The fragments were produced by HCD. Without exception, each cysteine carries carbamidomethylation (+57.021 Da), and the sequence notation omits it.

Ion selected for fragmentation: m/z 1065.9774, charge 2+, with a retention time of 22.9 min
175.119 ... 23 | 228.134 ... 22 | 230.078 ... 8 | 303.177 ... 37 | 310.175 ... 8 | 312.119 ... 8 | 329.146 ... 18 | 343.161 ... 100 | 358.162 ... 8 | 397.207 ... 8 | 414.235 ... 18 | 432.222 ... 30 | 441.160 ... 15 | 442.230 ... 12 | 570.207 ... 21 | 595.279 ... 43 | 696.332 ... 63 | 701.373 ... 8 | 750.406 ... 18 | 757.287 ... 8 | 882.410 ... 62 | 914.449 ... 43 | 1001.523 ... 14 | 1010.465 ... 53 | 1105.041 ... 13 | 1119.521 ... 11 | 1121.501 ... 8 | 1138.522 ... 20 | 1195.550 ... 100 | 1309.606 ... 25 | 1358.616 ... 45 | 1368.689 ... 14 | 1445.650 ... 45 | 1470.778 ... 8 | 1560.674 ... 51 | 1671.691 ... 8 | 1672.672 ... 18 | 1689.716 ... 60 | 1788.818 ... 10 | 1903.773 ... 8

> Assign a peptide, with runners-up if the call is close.
INDVEDSYGQQWTYEQR (fairly high, 90%)

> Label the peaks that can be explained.
175.119	y1
228.134	b2
230.078	internal-ND
303.177	y2
329.146	internal-NDV
343.161	b3
414.235	a4
432.222	y3
442.230	b4
595.279	y4
696.332	y5
882.410	y6
1010.465	y7
1121.501	y8-17
1138.522	y8
1195.550	y9
1358.616	y10
1445.650	y11
1560.674	y12
1671.691	y13-18
1689.716	y13

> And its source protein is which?
Sodium/potassium-transporting ATPase subunit alpha-1 (ATP1A1, P05023), residues 895 to 911.

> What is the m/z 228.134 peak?
Ion: b2. m/z: 228.134. Corresponds to the first 2 residues (IN), charge 1+.

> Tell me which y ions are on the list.
y1, y2, y3, y4, y5, y6, y7, y8, y9, y10, y11, y12 and y13.

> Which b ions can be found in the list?
b2, b3 and b4.